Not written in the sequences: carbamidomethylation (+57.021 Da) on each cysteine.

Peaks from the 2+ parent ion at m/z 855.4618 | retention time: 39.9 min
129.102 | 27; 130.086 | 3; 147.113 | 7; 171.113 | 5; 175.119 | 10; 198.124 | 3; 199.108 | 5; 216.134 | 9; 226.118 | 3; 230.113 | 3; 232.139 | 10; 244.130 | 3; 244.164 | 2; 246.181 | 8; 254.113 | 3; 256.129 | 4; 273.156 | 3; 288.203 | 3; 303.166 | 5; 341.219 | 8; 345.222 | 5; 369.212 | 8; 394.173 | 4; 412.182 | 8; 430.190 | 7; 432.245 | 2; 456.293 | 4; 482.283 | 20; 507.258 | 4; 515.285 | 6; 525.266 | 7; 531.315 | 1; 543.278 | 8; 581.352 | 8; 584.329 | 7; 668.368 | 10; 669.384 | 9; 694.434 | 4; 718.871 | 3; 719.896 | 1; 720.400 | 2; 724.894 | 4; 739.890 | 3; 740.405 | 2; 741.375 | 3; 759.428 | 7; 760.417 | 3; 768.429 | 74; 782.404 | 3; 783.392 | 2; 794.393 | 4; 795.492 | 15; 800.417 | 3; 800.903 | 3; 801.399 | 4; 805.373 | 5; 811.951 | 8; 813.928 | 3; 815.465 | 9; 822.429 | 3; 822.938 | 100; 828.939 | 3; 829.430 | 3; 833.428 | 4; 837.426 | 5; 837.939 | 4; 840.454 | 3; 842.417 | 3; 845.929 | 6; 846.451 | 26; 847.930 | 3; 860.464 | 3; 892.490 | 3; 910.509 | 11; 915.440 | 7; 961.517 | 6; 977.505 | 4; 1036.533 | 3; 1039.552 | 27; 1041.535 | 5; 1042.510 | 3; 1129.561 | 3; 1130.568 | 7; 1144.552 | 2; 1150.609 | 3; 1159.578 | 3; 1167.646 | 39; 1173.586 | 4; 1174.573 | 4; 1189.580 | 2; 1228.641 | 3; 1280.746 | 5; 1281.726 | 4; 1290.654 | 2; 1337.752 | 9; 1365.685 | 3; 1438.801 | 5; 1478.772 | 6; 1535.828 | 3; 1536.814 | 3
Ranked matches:
- SSPTGIKEDTLVHIGR (confidence 0.99)
Formula: C73H124N22O25
Monoisotopic mass: 1708.9108 Da
Matched intensity: 54%
Bonds covered: 15 of 15
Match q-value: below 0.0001
Measured neutral mass: 1708.909 Da
Order not fixed by the main ion series: none
Assigned peaks:
171.11: GI internal
175.12: y1
199.11: PT internal
232.14: y2
244.13: a3
254.11: b3-H2O
256.13: PTG internal
345.22: y3
369.21: PTGI internal
412.18: b5-H2O
430.19: b5
482.28: y4
515.29: a6
525.27: b6-H2O
543.28: b6
581.35: y5
584.33: y10^2
669.38: y12^2
694.43: y6
719.90: y13^2
720.40: y13^2 isotope
739.89: b14^2
759.43: y14-H2O^2
768.43: y14^2
782.40: b8-H2O
783.39: b8-NH3
795.49: y7
800.42: b8
811.95: y15^2
846.45: precursor-H2O^2
892.49: y8-H2O
910.51: y8
915.44: b9
1039.55: y9
1129.56: b11
1150.61: y10-NH3
1167.65: y10
1228.64: b12
1280.75: y11
1337.75: y12
1365.69: b13
1438.80: y13
1478.77: b14
1535.83: b15

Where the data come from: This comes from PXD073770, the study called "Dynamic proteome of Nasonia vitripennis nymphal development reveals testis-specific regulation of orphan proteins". organism=Nasonia vitripennis. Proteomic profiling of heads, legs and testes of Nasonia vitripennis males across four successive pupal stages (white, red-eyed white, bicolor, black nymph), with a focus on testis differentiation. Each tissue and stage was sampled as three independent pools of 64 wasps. Proteins were digested with trypsin. Mass spectrometer: Q Exactive HF.